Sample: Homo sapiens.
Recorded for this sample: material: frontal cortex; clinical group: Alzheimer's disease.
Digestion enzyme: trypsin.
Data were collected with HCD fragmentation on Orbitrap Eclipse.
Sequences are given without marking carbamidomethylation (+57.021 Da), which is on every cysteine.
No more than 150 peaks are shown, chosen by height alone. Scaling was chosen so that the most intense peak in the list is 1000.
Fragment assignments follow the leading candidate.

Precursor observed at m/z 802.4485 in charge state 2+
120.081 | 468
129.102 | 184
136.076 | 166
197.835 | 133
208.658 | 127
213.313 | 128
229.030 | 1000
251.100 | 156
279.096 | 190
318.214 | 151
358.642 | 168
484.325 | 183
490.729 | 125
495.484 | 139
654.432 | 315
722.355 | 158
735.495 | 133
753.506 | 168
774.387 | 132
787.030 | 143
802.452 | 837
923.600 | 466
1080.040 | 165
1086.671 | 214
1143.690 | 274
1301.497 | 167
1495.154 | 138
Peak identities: 484.325 [y4], 654.432 [y6], 753.506 [y7], 923.600 [y9], 1086.671 [y10], 1143.690 [y11], 802.452 [precursor^2], 136.076 [immonium Y]
Match: ALM(ox)EGYGLVGLPLVR, probability 90%
Molecular formula: C73H122N18O20S
Theoretical neutral mass: 1602.8803 Da
Share of listed intensity explained: 40%
Bonds covered: 6 of 14
From protein: IQ motif and SEC7 domain-containing protein 3 (IQSEC3, Q9UPP2)
Protein positions: 369-383
Observed mass: 1602.882 Da
Residues whose order the peaks leave open: A1-E4, G7-L8, G10-L11, P12-R15